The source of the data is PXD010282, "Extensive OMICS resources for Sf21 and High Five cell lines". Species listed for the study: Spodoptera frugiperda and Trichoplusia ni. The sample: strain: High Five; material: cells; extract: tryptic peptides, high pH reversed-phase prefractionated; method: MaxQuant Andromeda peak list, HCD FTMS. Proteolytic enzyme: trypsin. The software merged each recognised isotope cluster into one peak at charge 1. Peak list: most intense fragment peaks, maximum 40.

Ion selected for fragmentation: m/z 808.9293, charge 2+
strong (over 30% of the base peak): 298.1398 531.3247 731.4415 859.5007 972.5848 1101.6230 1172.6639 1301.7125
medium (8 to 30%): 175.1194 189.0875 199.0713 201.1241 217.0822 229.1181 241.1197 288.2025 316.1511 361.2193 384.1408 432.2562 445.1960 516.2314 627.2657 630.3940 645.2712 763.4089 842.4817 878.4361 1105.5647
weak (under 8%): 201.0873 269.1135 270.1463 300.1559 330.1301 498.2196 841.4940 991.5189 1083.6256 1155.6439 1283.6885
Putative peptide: DTVEAELQTVVASVR
P(correct): 0.99
Molecular formula: C68H117N19O26
Calculated mass: 1615.8417 Da
Taxon: Trichoplusia ni
Labelled peaks: 175.12 -> y1; 361.22 -> y3; 432.26 -> y4; 531.32 -> y5; 630.39 -> y6; 731.44 -> y7; 859.50 -> y8; 972.58 -> y9; 1101.62 -> y10; 1172.66 -> y11; 1301.71 -> y12; 217.08 -> b2; 316.15 -> b3; 445.20 -> b4; 516.23 -> b5; 645.27 -> b6; 841.49 -> y8-H2O; 842.48 -> y8-NH3; 1083.63 -> y10-H2O; 1155.64 -> y11-NH3; 1283.69 -> y12-H2O; 199.07 -> b2-H2O; 298.14 -> b3-H2O; 498.22 -> b5-H2O; 627.27 -> b6-H2O; 189.09 -> a2; 201.09 -> int(EA); 201.12 -> int(TV); 229.12 -> int(VE); 300.16 -> int(VEA); 330.13 -> int(EAE)